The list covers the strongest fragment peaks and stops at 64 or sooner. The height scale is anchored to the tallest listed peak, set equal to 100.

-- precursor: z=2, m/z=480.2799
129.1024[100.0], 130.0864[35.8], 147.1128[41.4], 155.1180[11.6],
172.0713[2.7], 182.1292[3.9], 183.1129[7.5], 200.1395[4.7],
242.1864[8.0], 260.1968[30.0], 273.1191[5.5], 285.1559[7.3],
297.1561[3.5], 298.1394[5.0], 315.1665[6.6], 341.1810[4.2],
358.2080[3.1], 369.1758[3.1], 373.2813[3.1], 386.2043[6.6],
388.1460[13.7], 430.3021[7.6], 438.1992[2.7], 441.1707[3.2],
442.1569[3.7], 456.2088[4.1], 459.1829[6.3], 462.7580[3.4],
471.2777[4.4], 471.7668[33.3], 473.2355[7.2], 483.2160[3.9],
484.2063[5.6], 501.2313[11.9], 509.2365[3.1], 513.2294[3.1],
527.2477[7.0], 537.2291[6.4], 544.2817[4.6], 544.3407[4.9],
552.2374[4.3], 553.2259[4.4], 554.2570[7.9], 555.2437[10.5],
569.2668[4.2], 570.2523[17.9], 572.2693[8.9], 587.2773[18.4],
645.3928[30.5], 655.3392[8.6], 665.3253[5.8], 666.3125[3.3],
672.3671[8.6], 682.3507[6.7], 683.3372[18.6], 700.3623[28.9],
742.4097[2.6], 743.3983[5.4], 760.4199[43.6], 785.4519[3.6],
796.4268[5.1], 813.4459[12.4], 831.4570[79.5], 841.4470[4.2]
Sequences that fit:
1. KADTNGIIK [secure, 99%]
Modified residues: none; Chemical formula: C41H74N12O14; Calculated mass: 958.5447 Da; Precursor mass error: +0.5 ppm; Intensity explained: 80%; Protein: ATP-dependent RNA helicase DDX19A (DDX19A, Q9NUU7); Protein positions: 31-39; Measured neutral mass: 958.545 Da; Residues the ladder does not order: none
Identified fragments: 129.1024 -> y1-18, 130.0864 -> y1-17, 147.1128 -> y1, 172.0713 -> internal NG, 182.1292 -> b2-18, 183.1129 -> b2-17, 200.1395 -> b2, 242.1864 -> y2-18, 260.1968 -> y2, 273.1191 -> internal TNG, 285.1559 -> internal NGI, 297.1561 -> b3-18, 298.1394 -> b3-17, 315.1665 -> b3, 373.2813 -> y3, 386.2043 -> internal TNGI, 388.1460 -> internal DTNG, 430.3021 -> y4, 471.2777 -> p-18^2+, 471.7668 -> p-17^2+, 513.2294 -> b5-17, 544.3407 -> y5, 569.2668 -> b6-18, 570.2523 -> b6-17, 587.2773 -> b6, 645.3928 -> y6, 672.3671 -> a7, 682.3507 -> b7-18, 683.3372 -> b7-17, 700.3623 -> b7, 742.4097 -> y7-18, 743.3983 -> y7-17, 760.4199 -> y7, 785.4519 -> a8, 796.4268 -> b8-17, 813.4459 -> b8, 831.4570 -> y8

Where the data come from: Biological source: Homo sapiens. Spectra were acquired by HCD fragmentation.